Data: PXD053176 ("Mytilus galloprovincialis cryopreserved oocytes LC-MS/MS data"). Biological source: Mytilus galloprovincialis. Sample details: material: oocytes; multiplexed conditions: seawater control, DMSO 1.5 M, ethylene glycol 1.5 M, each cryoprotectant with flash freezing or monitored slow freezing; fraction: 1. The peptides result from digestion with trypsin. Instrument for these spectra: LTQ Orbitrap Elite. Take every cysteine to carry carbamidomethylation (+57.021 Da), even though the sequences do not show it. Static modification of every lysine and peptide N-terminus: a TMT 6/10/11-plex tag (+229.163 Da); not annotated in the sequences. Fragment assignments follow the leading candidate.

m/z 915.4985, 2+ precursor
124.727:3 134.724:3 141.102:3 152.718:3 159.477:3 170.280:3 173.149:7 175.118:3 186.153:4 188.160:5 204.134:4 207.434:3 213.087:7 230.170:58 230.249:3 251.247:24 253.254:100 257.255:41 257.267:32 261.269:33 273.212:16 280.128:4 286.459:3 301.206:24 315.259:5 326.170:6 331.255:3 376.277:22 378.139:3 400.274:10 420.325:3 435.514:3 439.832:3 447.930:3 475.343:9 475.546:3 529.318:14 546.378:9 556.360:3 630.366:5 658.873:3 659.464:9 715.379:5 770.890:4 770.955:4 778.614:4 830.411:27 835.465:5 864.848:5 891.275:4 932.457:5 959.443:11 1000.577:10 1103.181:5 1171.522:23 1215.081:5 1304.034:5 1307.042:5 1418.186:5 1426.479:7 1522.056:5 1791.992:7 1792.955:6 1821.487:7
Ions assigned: y1 +K at 376.277 | y2 +V at 475.343 | y3 +A at 546.378 | y4 +L at 659.464 | y7 +EPD at 1000.577 | b1 +A at 301.206 | b2 +V at 400.274 | b3 +E at 529.318 | b5 +EG at 715.379 | b6 +D at 830.411 | b7 +E at 959.443 | b9 +PD at 1171.522 | a1 at 273.212 | internal-PDL at 326.170 | cleaved tag at 230.170
Possible peptides:
1. AVEEGDEPDLAVK [firm]
Modified residues: only the fixed ones; Chemical formula: C74[13C]8H134N16[15N]2O28; Precursor mass error: +0.0 ppm; Backbone bonds with an ion: 10 of 12; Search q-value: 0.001; Neutral mass: 1828.982 Da